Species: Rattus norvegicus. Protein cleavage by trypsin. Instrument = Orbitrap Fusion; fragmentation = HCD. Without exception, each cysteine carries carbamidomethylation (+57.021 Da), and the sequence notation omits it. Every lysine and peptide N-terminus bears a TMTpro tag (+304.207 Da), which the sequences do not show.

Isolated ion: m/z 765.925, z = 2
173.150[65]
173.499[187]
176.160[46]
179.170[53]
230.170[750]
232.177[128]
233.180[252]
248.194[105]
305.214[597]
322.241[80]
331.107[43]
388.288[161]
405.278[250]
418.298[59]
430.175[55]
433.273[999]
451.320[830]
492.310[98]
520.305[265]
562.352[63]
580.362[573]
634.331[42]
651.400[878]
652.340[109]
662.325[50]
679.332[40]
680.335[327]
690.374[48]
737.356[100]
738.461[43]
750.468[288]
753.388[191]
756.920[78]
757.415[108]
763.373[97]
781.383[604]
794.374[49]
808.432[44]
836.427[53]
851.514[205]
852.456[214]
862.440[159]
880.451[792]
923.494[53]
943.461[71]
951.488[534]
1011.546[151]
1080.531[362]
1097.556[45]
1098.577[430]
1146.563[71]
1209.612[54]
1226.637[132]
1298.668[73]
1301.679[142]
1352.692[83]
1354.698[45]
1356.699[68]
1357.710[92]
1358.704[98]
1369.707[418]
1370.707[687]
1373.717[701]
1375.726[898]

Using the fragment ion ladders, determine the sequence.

The precursor appears at m/z 765.925 with charge 2+; its neutral mass is 1529.835 Da.

y series, reading in from the C-terminus, initial value water plus a proton (19.018):
y1 451.320: +432.302 = K(+304.21)
y2 580.362: +129.042 = E
y3 651.400: +71.038 = A
y4 750.468: +99.068 = V
y5 851.514: +101.046 = T
y6 1011.546: +160.032 = C(+57.02)
y7 1098.577: +87.031 = S
MH+ minus the last y ion: 432.27 = Q with the terminal +304.21

b ladder as read from the N-terminus, with a proton (1.007) as the base:
b1 433.273: +432.266 = Q with the terminal +304.21
b2 520.305: +87.032 = S
b3 680.335: +160.030 = C(+57.02)
b4 781.383: +101.048 = T
b5 880.451: +99.068 = V
b6 951.488: +71.037 = A
b7 1080.531: +129.043 = E
Remainder from the last b ion to MH+ minus water: 432.30 = K(+304.21)

The peptide matched here is QSCTVAEK; its mass is calculated as 1529.837 Da.

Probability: 99%
Matched peaks:
| m/z | ion |
|---|---|
| 305.214 | tag ion |
| 405.278 | a1 |
| 433.273 | b1 |
| 451.320 | y1 |
| 492.310 | a2 |
| 520.305 | b2 |
| 562.352 | y2-H2O |
| 580.362 | y2 |
| 651.400 | y3 |
| 652.340 | a3 |
| 662.325 | b3-H2O |
| 680.335 | b3 |
| 750.468 | y4 |
| 753.388 | a4 |
| 756.920 | parent-H2O²⁺ |
| 757.415 | parent-NH3²⁺ |
| 763.373 | b4-H2O |
| 781.383 | b4 |
| 851.514 | y5 |
| 852.456 | a5 |
| 862.440 | b5-H2O |
| 880.451 | b5 |
| 923.494 | a6 |
| 951.488 | b6 |
| 1011.546 | y6 |
| 1080.531 | b7 |
| 1098.577 | y7 |